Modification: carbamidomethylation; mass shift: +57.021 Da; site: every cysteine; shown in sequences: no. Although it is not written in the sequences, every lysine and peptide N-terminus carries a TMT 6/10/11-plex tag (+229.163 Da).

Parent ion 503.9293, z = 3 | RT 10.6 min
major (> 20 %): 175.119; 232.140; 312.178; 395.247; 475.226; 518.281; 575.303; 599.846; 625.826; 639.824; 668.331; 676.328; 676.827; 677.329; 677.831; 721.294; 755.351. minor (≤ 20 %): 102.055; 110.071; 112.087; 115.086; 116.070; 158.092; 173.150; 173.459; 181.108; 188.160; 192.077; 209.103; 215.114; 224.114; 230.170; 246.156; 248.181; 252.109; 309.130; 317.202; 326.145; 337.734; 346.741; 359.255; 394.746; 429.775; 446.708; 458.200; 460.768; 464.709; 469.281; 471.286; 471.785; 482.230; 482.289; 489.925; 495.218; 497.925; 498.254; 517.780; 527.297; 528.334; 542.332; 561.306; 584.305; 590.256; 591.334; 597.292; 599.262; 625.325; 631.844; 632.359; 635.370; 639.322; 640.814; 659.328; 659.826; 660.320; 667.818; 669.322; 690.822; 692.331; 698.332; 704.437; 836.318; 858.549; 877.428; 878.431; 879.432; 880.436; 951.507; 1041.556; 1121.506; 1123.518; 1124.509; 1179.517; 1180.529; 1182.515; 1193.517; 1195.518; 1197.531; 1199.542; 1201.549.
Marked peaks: 175.119 y1, 232.140 y2, 475.226 y4, 590.256 y5, 721.294 y6, 836.318 y7, 597.292 y8^2+, 317.202 b1, 337.734 b2^2+, 395.247 b3^2+, 460.768 b4^2+, 518.281 b5^2+, 575.303 b6^2+, 639.824 b7^2+, 668.331 b8^2+, 158.092 y1-17, 215.114 y2-17, 458.200 y4-17, 659.328 b8-18^2+, 659.826 b8-17^2+, 497.925 p-18^3+, 498.254 p-17^3+, 102.055 Imm-E, 112.087 Imm-R-17, 230.170 intact tag
Match: SKDMDNEGR
ID confidence: 0.99
Modified residues: only the fixed ones
Elemental formula: C55[13C]8H106N16[15N]2O22S
Explained intensity: 38%
Bond coverage: 8 of 8
From protein: Coiled-coil domain-containing protein 116 (CCDC116, Q8IYX3)
Location: 578-586
Organism: Homo sapiens
Neutral mass: 1508.766 Da
Residues the ladder does not order: none

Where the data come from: The sample analysed here came from Homo sapiens. Recorded for this sample: material: sperm from semen; clinical group: normal. Protease for the digest: trypsin. Acquisition: HCD on Orbitrap Fusion.